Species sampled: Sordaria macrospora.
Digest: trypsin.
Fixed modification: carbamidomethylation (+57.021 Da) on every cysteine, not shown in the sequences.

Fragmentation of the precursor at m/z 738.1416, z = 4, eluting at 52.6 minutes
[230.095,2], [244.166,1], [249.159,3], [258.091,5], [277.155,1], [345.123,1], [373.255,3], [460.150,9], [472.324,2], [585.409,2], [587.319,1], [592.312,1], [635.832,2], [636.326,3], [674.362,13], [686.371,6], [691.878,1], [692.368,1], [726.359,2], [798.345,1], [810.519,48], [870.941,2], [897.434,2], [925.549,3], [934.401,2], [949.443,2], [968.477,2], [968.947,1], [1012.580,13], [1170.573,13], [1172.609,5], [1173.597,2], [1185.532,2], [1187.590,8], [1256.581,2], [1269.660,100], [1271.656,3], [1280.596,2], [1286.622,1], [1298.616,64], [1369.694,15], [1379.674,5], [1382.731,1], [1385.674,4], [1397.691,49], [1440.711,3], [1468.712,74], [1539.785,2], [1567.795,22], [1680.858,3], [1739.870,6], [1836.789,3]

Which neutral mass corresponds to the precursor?
The value is 2948.537 Da, the product of (m/z − 1.00728) and 4.

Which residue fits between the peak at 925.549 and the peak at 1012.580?
Between the peaks lies a gap of 87.031, matching serine (S), for which the residue mass is 87.032.

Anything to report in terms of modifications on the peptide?
No modification to report.

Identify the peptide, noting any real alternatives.
VLAHQHPNASDQVAVIPCSDPQLVVVR (confidence 0.99)

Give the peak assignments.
[(230.095, "PC-CO internal"), (258.091, "PC internal"), (345.123, "PCS internal"), (373.255, "y3"), (460.150, "PCSD internal"), (472.324, "y4"), (585.409, "y5"), (686.371, "b6"), (691.878, "y12++"), (726.359, "b14-NH3++"), (810.519, "y7"), (925.549, "y8"), (1012.580, "y9"), (1170.573, "b11"), (1172.609, "y10"), (1269.660, "y11"), (1280.596, "b12-H2O"), (1298.616, "b12"), (1369.694, "a13"), (1379.674, "b13-H2O"), (1382.731, "y12"), (1397.691, "b13"), (1468.712, "b14"), (1567.795, "b15"), (1680.858, "b16")]

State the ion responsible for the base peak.
That's y11 at m/z 1269.660, in other words the last 11 residues (PCSDPQLVVVR), charge 1+.

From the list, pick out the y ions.
y3, y4, y5, y7, y8, y9, y10, y11 and y12.

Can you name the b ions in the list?
b6, b11, b12, b13, b14, b15 and b16.

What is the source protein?
Hsp70 family chaperone (SMACR_03001, A0A8S9A319), residues 395 to 421.